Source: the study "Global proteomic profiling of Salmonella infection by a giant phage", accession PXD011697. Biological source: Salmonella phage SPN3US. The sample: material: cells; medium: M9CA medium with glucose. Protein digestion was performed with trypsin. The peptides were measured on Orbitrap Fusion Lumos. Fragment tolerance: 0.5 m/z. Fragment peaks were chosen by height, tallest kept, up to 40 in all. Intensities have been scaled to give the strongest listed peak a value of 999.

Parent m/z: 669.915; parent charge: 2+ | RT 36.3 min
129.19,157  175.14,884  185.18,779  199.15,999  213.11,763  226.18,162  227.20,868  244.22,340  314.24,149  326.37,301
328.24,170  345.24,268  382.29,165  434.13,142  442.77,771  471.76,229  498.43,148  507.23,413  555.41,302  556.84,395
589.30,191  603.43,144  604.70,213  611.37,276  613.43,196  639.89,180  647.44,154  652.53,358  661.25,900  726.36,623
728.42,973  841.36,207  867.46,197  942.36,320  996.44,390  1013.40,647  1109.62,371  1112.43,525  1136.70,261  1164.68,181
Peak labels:
175.14: y1
728.42: y6
442.77: y7^2
1013.40: y8
507.23: y8^2
213.11: b2
326.37: b3
611.37: b5
1164.68: b10
867.46: y7-17
498.43: y8-18^2
185.18: a2
1136.70: a10
613.43: y10^2 or y5-18
661.25: p-18^2
Match: IVIERPAK(cam)SIR [55%]
Measured neutral mass: 1337.815 Da